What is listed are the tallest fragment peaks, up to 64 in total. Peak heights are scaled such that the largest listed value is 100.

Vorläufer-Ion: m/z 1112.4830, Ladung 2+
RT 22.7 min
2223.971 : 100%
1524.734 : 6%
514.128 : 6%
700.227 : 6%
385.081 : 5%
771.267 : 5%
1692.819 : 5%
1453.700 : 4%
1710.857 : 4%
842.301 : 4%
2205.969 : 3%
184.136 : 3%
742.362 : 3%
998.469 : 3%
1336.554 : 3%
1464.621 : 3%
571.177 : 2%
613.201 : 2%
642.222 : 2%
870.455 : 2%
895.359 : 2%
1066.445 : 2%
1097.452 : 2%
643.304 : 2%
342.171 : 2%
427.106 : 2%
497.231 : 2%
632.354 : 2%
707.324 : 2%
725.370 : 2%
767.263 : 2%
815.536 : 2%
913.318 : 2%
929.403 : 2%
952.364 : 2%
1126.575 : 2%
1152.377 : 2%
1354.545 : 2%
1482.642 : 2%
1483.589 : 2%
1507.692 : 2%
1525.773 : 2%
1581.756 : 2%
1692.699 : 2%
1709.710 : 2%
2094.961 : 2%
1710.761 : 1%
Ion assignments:
b5-H2O 497.231
y2 514.128
y3 613.201
b6 643.304
y4 700.227
b7 742.362
y5 771.267
y6 842.301
y8-H2O 952.364
y11 1354.545
b14 1453.700
b15-NH3 1507.692
b15 1524.734
y14-NH3 1692.699
b17-H2O 1692.819
y14 1709.710
b17 1710.857
precursor 2223.971
Call: SLEANQVQQQQGAAASVSC(gsh) [probable]
Modifications: glutathionylation on C19
Calculated mass: 2222.9532 Da
Mass error: -0.8 ppm
Cleavages seen: 9 of 18
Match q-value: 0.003
Measured neutral mass: 2222.951 Da
Order not shown by the fragments: S1-N5, Q9-A13, S18-C19

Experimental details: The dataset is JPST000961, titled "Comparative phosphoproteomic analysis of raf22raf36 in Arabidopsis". organism=Arabidopsis thaliana. The proteins underwent trypsin digestion. The mass spectrometer used for acquisition was TripleTOF 5600.